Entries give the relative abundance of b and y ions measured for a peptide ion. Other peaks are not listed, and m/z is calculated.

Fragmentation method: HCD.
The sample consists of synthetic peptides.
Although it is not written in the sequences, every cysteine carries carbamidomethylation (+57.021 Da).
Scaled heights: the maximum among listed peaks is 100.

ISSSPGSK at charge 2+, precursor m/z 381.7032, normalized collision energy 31
147.113:9 y1
201.123:13 b2
234.145:6 y2
291.166:4 y3
388.219:77 y4
475.251:12 y5
562.283:40 y6
649.315:100 y7

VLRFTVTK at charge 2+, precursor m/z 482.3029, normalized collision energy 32
147.113:77 y1
213.160:5 b2
248.160:76 y2
309.192:7 b5(2+)
347.229:6 y3
358.726:2 b6(2+)
369.261:12 b3
376.227:2 y6(2+)
409.250:10 b7(2+)
432.769:8 y7(2+)
448.277:2 y4
516.329:4 b4
595.345:5 y5
617.377:56 b5
716.445:100 b6
751.446:9 y6
817.493:51 b7
864.530:8 y7

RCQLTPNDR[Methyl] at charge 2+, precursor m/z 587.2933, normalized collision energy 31
189.135:100 y1
304.162:3 y2
317.139:4 b2
330.168:1 b5(2+)
445.198:4 b3
509.243:1 y8(2+)
515.257:14 y4
558.282:11 b4
616.305:8 y5
659.329:39 b5
729.389:10 y6
857.448:9 y7
870.425:7 b7
985.452:91 b8
1017.478:15 y8

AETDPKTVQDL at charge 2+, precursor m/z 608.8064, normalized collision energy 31
132.102:33 y1
201.087:85 b2
247.129:58 y2
302.135:9 b3
375.187:6 y3
400.729:9 y7(2+)
417.162:8 b4
703.398:4 y6
743.357:16 b7
800.451:100 y7
842.425:23 b8
915.478:8 y8
970.484:25 b9
1016.526:24 y9
1085.511:20 b10

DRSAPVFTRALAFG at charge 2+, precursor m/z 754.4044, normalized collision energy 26
223.108:4 y2
272.135:5 b2
294.145:1 y3
359.167:2 b3
430.204:2 b4
515.775:4 b9(2+)
539.806:1 y10(2+)
551.294:3 b10(2+)
607.836:1 b11(2+)
626.326:2 b6
643.354:3 b12(2+)
696.891:100 y13(2+)
716.888:9 b13(2+)
735.415:1 y7
773.394:1 b7
874.442:1 b8
882.483:2 y8
1078.604:6 y10
1149.641:2 y11
1236.674:6 y12

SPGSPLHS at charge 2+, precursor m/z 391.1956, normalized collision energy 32
185.092:29 b2
242.114:36 b3
243.109:100 y2
329.146:6 b4
338.674:26 b7(2+)
347.680:63 y7(2+)
356.193:8 y3
453.246:51 y4
540.278:20 y5
597.299:65 y6
694.352:7 y7

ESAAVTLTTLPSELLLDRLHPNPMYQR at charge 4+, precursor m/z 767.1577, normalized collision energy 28
175.119:2 y1
217.082:3 b2
288.119:10 b3
359.156:11 b4
453.219:6 y7(2+)
458.225:4 b5
656.341:8 y10(2+)
672.356:1 b7
693.698:25 y17(3+)
713.854:1 y11(2+)
731.393:8 y18(3+)
765.076:6 y19(3+)
770.396:3 y12(2+)
798.758:13 y20(3+)
826.938:3 y13(2+)
836.453:6 y21(3+)
870.135:6 y22(3+)
883.480:4 y14(2+)
905.430:7 y7
948.001:2 y15(2+)
991.517:7 y16(2+)
1040.044:100 y17(2+)
1096.586:10 y18(2+)
1147.110:13 y19(2+)
1197.634:18 y20(2+)
1254.176:3 y21(2+)
1304.699:1 y22(2+)

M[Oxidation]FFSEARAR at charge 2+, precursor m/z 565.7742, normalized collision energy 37
175.119:100 y1
237.151:60 y4(2+)
246.156:27 y2
295.111:24 b2
301.672:13 y5(2+)
345.188:16 y6(2+)
418.722:65 y7(2+)
442.180:23 b3
473.294:40 y4
492.257:87 y8(2+)
602.337:15 y5
689.369:65 y6
836.437:76 y7
983.506:10 y8

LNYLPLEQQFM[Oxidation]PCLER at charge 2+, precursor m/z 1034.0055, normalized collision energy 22
175.119:7 y1
228.134:18 b2
304.162:7 y2
391.198:98 b3
417.246:4 y3
504.282:47 b4
577.276:1 y4
601.334:3 b5
674.329:64 y5
714.419:5 b6
782.368:100 y12(2+)
821.364:15 y6
838.910:23 y13(2+)
843.461:11 b7
920.442:12 y14(2+)
968.433:15 y7
971.520:4 b8
1096.491:12 y8
1099.578:6 b9
1224.550:17 y9
1246.647:6 b10
1353.593:11 y10
1393.682:19 b11
1466.677:3 y11
1563.729:86 y12
1676.813:3 y13
1892.892:1 b15

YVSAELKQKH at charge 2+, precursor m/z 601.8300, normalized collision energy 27
156.077:100 y1
263.139:39 b2
284.172:6 y2
350.171:9 b3
391.730:1 y6(2+)
412.230:8 y3
421.208:2 b4
427.248:5 y7(2+)
470.764:82 y8(2+)
520.298:19 y9(2+)
524.295:2 b9(2+)
540.325:12 y4
550.251:7 b5
653.409:13 y5
663.335:6 b6
782.452:11 y6
791.430:4 b7
853.489:9 y7
919.488:12 b8
940.521:67 y8
1039.589:2 y9
1047.583:39 b9

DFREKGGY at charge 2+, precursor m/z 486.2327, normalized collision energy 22
182.081:7 y1
239.103:4 y2
296.124:3 y3
355.185:1 y6(2+)
367.185:1 b6(2+)
395.696:7 b7(2+)
428.719:100 y7(2+)
548.246:2 b4
676.341:7 b5
709.363:2 y6
733.363:2 b6
790.384:2 b7

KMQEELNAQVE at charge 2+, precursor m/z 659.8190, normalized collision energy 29
148.060:69 y1
247.129:99 y2
260.143:5 b2
375.187:6 y3
380.189:5 b6(2+)
388.201:17 b3
437.210:29 b7(2+)
472.729:74 b8(2+)
517.244:13 b4
536.758:7 b9(2+)
586.292:22 b10(2+)
646.286:31 b5
759.371:44 b6
873.413:61 b7
944.451:48 b8
1072.509:100 b9
1171.578:9 b10

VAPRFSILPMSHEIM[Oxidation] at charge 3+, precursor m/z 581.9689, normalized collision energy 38
166.053:49 y1
171.113:15 b2
279.137:12 y2
329.687:3 b6(2+)
408.180:2 y3
424.267:5 b4
430.686:22 y7(2+)
545.239:12 y4
571.335:3 b5
632.271:15 y5
658.367:46 b6
733.385:2 b13(2+)
763.311:12 y6
771.451:100 b7
787.397:3 y13(2+)
860.364:40 y7
884.535:28 b8
973.448:1 y8
1199.661:2 b11